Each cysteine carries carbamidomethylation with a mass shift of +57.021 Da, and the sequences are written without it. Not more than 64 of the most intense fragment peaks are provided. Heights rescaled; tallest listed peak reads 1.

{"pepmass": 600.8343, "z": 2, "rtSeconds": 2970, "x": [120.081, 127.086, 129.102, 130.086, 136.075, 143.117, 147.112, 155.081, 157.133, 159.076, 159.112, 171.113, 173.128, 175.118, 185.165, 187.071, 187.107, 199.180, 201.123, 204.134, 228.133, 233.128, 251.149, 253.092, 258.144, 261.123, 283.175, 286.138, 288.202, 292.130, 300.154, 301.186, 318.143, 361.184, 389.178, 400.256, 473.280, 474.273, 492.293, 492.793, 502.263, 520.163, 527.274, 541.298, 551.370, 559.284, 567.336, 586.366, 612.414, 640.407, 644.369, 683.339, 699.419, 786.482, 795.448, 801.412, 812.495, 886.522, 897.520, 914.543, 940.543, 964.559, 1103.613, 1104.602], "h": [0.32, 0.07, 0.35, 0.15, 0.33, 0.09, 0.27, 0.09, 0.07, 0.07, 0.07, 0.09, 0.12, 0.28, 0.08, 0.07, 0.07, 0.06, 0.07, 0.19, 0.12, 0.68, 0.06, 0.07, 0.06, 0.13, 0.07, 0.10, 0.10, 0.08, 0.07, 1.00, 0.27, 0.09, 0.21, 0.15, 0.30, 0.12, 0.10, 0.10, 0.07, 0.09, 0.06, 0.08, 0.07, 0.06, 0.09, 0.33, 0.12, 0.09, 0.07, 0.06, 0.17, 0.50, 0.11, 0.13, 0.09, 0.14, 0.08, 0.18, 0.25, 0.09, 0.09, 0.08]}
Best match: PYGALGLEVPGK [0.99]
Theoretical neutral mass: 1199.6550 Da | Bond coverage: 10 of 11 | Source protein: Histone-lysine N-methyltransferase 2D (KMT2D, O14686) | Location: 4757-4768 | Organism: Homo sapiens
Interpreted peaks: y1 at 147.11 | y2 at 204.13 | y3 at 301.19 | y4 at 400.26 | y10 at 940.54 | y11 at 1103.61 | b2 at 261.12 | b3 at 318.14 | b4 at 389.18 | b5 at 502.26 | b6 at 559.28 | b8 at 801.41 | y1-18 at 129.10 | y1-17 at 130.09 | y2-17 at 187.11 | y3-18 at 283.18 | a2 at 233.13 | a4 at 361.18 | a5 at 474.27 | int PG-28 at 127.09 | int LG-28 at 143.12 | int PG at 155.08 | int LG at 171.11 | int YGA at 292.13 | int GLE at 300.15 | Y immonium at 136.08

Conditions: The sample is from Homo sapiens. Sample conditions: run type: fraction series; strain: HEK293; material: cells; dose: 1 mg peptide; fraction: 04. Protease for the digest: trypsin. The method of fragmentation was HCD.